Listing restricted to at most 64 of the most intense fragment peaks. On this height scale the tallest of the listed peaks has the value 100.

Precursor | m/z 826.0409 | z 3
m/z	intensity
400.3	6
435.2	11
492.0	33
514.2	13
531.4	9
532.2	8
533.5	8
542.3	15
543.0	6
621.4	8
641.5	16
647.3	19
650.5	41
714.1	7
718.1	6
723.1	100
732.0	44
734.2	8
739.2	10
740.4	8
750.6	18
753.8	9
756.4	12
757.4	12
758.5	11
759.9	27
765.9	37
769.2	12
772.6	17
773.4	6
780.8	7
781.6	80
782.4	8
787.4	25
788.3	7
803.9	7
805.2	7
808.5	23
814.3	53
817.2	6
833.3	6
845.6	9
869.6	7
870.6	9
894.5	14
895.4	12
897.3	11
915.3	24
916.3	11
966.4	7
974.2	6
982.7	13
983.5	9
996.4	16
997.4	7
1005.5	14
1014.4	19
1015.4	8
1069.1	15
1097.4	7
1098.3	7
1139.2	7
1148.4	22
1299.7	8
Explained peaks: y(7) 787.4; y(8) +Q 915.3; y(9) +V 1014.4; b(2) +[TMT6plex]-VA 400.3; b(3) +N 514.2; b(7) 869.6; b(8) +L 982.7; b(8)^2 492.0; b(11) +TDT 1299.7; b(11)^2 650.5; b(12)^2 +Y 732.0; b(13)^2 +V 781.6; b(14)^2 +Q 845.6; b(18)^2 1069.1; b(20)^2 +GT 1148.4; y(7)-H2O 769.2; y(8)-H2O 897.3; y(9)-H2O 996.4; b(11)-H2O^2 641.5; b(12)-H2O^2 723.1; b(13)-H2O^2 772.6; b(16)-H2O^2 974.2; b(20)-H2O^2 1139.2; y(7) M+1 788.3; y(8) M+1 916.3; b(8) M+1 983.5; y(9) M+1 1015.4
Leading candidate: [TMT6plex]-VANPSGNLTDTYVQDC[Carbamidomethyl]GDGTY [high]
PTMs: a TMT 6/10/11-plex tag on the N-terminus and carbamidomethylation on C16 | Elemental formula: C101[13C]4H159N26[15N]O40S | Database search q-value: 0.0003 | Measured neutral mass: 2475.101 Da | Specificity: one end was not made by the enzyme

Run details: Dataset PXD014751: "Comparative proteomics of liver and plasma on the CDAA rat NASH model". Sample organism: Rattus norvegicus. Experimental condition: strain: Han Wistar (RjHan:WI); time: 12 weeks on diet; diet: CDAA and CSAA animals mixed in one TMT plex. Peptides were produced with trypsin as the protease. Which instrument and fragmentation? Orbitrap Fusion Lumos and CID. Fragment tolerance: 0.5 m/z.